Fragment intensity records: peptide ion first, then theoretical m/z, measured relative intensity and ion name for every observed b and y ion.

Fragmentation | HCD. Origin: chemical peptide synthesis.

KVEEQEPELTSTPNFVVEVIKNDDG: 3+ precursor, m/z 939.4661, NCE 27
541.772	23	b9^2
548.231	93	y5
592.296	22	b10^2
661.315	94	y6
686.336	28	b12^2
723.367	100	y13^2
743.357	92	b6
760.384	46	y7
773.891	33	y14^2
865.418	65	b15^2
889.426	92	y8
914.952	32	b16^2
969.452	63	b8
988.495	97	y9
1082.536	58	b9
1087.563	35	y10
1183.584	42	b10
1371.664	47	b12
1445.727	28	y13

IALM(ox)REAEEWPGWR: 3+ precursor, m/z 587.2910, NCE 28
175.119	29	y1
185.128	29	b2
258.140	47	y4^2
418.220	10	y3
515.273	100	y4
530.261	29	b9^2
623.300	9	b10^2
658.313	6	y10^2
701.352	19	y5
731.830	16	y11^2
788.372	82	y12^2
801.429	8	b7
823.891	54	y13^2
830.394	13	y6
930.471	19	b8
959.437	6	y7
1059.514	47	b9
1245.593	11	b10

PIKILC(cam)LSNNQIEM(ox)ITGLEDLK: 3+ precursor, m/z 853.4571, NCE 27
147.113	16	y1
211.144	13	b2
260.197	22	y2
339.239	17	b3
375.224	15	y3
452.323	19	b4
504.266	24	y4
565.407	24	b5
577.324	21	b10^2
582.794	9	y10^2
617.350	6	y5
641.353	79	b11^2
674.372	50	y6
697.895	17	b12^2
725.438	17	b6
762.416	7	b13^2
775.420	100	y7
835.934	20	b14^2
838.522	35	b7
888.504	46	y8
925.554	9	b8
971.510	8	b17^2
997.482	10	y17^2
1035.539	49	y9
1092.574	15	b19^2
1153.640	16	b10
1164.582	94	y10
1277.666	34	y11
1281.698	15	b11

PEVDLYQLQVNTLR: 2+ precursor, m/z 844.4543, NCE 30
175.119	21	y1
227.103	100	b2
288.203	7	y2
326.171	34	b3
389.251	7	y3
441.198	51	b4
503.294	12	y4
554.282	28	b5
602.362	19	y5
717.345	18	b6
730.421	46	y6
843.505	44	y7
845.404	20	b7
958.488	13	b8
971.563	58	y8
1134.627	63	y9
1247.711	19	y10
1362.738	31	y11
1461.806	22	y12

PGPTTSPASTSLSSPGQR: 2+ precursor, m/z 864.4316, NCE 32
155.081	7	b2
175.119	4	y1
252.134	3	b3
353.182	8	b4
454.230	3	b5
457.252	13	y4
541.262	7	b6
544.284	6	y5
594.304	7	y12^2
631.316	9	y6
709.352	2	b8
744.400	4	y7
787.394	17	y16^2
796.384	2	b9
815.905	6	y17^2
831.432	8	y8
932.480	10	y9
1019.512	12	y10
1090.549	7	y11
1097.547	2	b12
1187.601	100	y12
1271.611	2	b14
1274.634	35	y13
1375.681	20	y14
1476.729	6	y15
1573.782	2	y16
1630.803	3	y17

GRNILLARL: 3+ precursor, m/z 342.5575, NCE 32
132.102	1	y1
214.130	16	b2
221.132	1	b4^2
288.203	4	y2
328.173	85	b3
359.240	86	y3
441.257	54	b4
472.324	100	y4
554.341	10	b5
585.408	10	y5

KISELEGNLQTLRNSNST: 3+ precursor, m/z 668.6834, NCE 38
120.066	100	y1
207.098	32	y2
242.186	26	b2
329.218	15	b3
408.173	5	y4
436.230	5	b8^2
458.261	22	b4
492.772	5	b9^2
571.345	28	b5
678.317	21	y6
700.388	27	b6
757.409	28	b7
791.401	31	y7
871.452	59	b8
892.448	64	y8
984.536	16	b9
1020.507	26	y9
1133.591	6	y10

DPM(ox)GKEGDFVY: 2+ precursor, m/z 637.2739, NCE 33
182.081	100	y1
213.087	8	b2
281.150	29	y2
360.122	16	b3
366.155	8	b7^2
417.144	9	b4
423.669	18	b8^2
497.203	28	b9^2
545.239	9	b5
546.737	3	b10^2
579.760	10	y10^2
674.281	8	b6
731.303	24	b7
846.330	44	b8
857.404	3	y7
914.425	15	y8
993.398	84	b9
1061.461	7	y9
1092.467	11	b10